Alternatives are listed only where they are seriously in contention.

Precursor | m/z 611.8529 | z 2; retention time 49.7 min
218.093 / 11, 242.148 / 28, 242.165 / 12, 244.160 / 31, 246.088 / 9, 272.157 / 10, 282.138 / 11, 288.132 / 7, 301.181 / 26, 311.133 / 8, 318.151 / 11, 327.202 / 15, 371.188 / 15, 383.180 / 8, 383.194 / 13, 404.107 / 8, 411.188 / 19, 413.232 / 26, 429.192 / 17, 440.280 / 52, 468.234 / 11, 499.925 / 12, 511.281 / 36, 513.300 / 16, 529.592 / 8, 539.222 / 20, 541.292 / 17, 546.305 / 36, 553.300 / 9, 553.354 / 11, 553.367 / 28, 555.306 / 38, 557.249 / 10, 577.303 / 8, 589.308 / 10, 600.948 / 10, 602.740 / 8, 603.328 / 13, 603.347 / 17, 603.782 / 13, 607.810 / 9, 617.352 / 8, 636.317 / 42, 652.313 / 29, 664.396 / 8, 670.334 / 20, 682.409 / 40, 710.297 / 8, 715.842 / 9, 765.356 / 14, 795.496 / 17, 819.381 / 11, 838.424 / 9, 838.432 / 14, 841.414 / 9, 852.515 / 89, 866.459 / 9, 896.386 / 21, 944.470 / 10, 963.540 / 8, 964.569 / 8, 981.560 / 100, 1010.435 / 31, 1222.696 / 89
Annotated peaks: 244.16 -> y2 +PK | 440.28 -> y4 +PV | 553.37 -> y5 +I | 682.41 -> y6 +E | 795.50 -> y7 +L | 852.52 -> y8 +G | 981.56 -> y9 +E | 555.31 -> y10^2+ +Q | 242.15 -> b2 +LQ | 371.19 -> b3 +E | 541.29 -> b5 +GL | 670.33 -> b6 +E | 664.40 -> y6-H2O | 963.54 -> y9-H2O | 546.31 -> y10-H2O^2+ | 411.19 -> b4-NH3 | 652.31 -> b6-H2O | 513.30 -> a5 | 603.35 -> parent-NH3^2+ | 1222.70 -> parent | 429.19 -> internal EGLE
Top hit: LQEGLEIPVPK
Certainty: 99%
Could also be: -
PTMs: none | Calculated monoisotopic mass: 1221.6969 Da | Precursor error: -4.6 ppm | Observed mass: 1221.691 Da

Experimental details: Cleaved with trypsin.